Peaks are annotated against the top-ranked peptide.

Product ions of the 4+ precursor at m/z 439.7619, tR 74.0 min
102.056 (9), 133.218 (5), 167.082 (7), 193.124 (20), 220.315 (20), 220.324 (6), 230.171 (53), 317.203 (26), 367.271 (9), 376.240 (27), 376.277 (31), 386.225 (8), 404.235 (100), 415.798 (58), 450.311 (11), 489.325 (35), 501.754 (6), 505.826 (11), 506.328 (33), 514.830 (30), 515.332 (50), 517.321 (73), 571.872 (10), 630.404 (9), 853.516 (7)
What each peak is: {"102.06": "immonium E", "230.17": "whole tag", "317.20": "b1", "367.27": "y2(2+)", "376.24": "a2", "376.28": "y1", "386.23": "b2-H2O", "404.24": "b2", "415.80": "y3(2+)", "450.31": "y4-H3PO4(2+)", "489.33": "a3", "514.83": "y5-H3PO4(2+)", "517.32": "b3", "630.40": "b4"}
Match: (tmt)-SSILES(ph)PK(tmt)K(tmt) [99%]
Modified residues: a TMT 6/10/11-plex tag on the N-terminus, phosphorylation on S6, a TMT 6/10/11-plex tag on K8 and a TMT 6/10/11-plex tag on K9; Monoisotopic mass: 1755.0152 Da; Bond coverage: 7 of 8; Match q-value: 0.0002; Protein's organism: Mus musculus; Precursor neutral mass: 1755.018 Da; Stretches of unproven order: E5-S6

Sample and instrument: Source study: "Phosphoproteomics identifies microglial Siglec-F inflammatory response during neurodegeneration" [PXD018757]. The sample material stems from Mus musculus. Recorded for this sample: method: TMT labelled, phosphopeptide enrichment, LC-MS/MS. Enzyme: trypsin. The fragmentation method was HCD.